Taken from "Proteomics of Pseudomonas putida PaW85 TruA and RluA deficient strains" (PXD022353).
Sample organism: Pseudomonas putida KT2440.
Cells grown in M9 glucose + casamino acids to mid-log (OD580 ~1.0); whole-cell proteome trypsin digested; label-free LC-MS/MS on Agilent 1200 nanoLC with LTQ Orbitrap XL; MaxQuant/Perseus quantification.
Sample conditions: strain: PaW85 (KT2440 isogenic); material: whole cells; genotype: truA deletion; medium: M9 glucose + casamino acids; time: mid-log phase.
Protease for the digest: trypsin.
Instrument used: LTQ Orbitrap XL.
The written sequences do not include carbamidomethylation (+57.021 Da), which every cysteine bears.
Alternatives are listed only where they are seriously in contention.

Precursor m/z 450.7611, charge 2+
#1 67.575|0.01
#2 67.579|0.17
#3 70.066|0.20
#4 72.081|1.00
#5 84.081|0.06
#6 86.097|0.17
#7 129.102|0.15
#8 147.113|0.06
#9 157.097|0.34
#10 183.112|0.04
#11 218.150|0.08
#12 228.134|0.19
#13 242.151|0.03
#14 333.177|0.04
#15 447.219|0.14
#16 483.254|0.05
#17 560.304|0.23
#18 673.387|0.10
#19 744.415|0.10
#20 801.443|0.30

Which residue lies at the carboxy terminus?
It is lysine (K).

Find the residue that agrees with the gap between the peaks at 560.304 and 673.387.
The gap is 113.083, which matches leucine or isoleucine (L/I), residue mass 113.084.

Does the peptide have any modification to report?
No modification to report.

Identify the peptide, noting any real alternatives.
#1 VGALINDAK (prob. 99%)

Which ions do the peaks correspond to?
147.113 = y1 | 218.150 = y2 | 333.177 = y3 | 447.219 = y4 | 560.304 = y5 | 673.387 = y6 | 744.415 = y7 | 801.443 = y8 | 157.097 = b2 | 228.134 = b3 | 129.102 = a2 | 242.151 = internal GAL | 72.081 = V immonium | 84.081 = K-NH3 immonium | 86.097 = L/I immonium

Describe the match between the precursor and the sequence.
The calculated m/z equals 450.7611; accordingly, the error equals 0.0 ppm.